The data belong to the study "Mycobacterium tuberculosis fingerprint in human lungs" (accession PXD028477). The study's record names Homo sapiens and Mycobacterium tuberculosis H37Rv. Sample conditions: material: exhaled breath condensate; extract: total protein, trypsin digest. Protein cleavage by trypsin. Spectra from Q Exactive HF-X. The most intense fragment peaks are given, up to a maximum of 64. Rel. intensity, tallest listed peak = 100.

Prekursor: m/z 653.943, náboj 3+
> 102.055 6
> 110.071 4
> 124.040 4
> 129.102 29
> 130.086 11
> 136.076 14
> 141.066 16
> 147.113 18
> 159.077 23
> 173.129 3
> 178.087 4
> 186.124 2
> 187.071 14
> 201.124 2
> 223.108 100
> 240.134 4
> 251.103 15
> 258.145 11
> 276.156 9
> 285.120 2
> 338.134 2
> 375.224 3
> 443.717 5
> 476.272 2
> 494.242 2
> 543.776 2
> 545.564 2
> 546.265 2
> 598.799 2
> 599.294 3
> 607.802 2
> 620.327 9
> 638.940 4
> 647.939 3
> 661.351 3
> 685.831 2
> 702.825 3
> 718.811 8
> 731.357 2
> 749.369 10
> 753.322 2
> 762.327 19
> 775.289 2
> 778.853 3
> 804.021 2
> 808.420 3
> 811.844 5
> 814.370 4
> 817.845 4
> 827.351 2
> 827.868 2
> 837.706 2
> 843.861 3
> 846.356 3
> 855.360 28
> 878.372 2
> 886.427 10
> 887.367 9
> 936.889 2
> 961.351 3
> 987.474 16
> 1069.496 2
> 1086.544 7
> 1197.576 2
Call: SYSC[+305.0682]QVTHEGSTVEK
Confidence: 90%
Other possibilities: none in contention
Mods: glutathionylation on C4
Calculated monoisotopic mass: 1958.7986 Da
Bond coverage: 13 of 14
Measured neutral mass: 1958.807 Da
Identified fragments:
- 147.113: y1
- 276.156: y2
- 375.224: y3
- 476.272: y4
- 620.327: y6
- 749.369: y7
- 886.427: y8
- 443.717: y8(2+)
- 987.474: y9
- 494.242: y9(2+)
- 1086.544: y10
- 543.776: y10(2+)
- 607.802: y11(2+)
- 811.844: y12(2+)
- 855.360: y13(2+)
- 936.889: y14(2+)
- 251.103: b2
- 338.134: b3
- 129.102: y1-H2O
- 130.086: y1-NH3
- 258.145: y2-H2O
- 731.357: y7-H2O
- 1197.576: y11-NH3
- 598.799: y11-H2O(2+)
- 599.294: y11-NH3(2+)
- 846.356: y13-H2O(2+)
- 223.108: a2
- 647.939: parent-H2O(3+)
- 159.077: int(EG-CO)
- 173.129: int(VT-CO)
- 187.071: int(EG)
- 201.124: int(VT)
- 102.055: E immonium
- 110.071: H immonium
- 136.076: Y immonium